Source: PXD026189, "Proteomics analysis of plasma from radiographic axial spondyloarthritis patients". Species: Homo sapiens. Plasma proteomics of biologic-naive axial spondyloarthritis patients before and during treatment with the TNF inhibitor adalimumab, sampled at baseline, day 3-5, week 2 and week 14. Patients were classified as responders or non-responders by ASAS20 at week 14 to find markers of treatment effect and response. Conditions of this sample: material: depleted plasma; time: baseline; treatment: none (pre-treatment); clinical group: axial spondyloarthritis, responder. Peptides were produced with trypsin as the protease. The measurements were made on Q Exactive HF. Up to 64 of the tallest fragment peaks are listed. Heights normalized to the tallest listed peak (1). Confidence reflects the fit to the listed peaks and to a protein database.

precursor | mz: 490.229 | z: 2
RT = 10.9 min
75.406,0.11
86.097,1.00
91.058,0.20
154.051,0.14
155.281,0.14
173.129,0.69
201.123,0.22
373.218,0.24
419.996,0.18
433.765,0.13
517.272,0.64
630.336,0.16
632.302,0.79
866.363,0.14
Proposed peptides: {"LSM[Oxidation]DGSPTR": "99%"}
Chemical formula: C38H66N12O16S | Share of listed intensity explained: 78% | Backbone bonds with an ion: 5 of 8 | Protein: Plasma kallikrein (KLKB1, P03952) | Position in protein: 351-359 | Taxon: Homo sapiens
Explained peaks: 86.10 is imm. L/I; 632.30 is y6; 173.13 is a2; 517.27 is y5; 373.22 is y3; 201.12 is b2; 866.36 is y8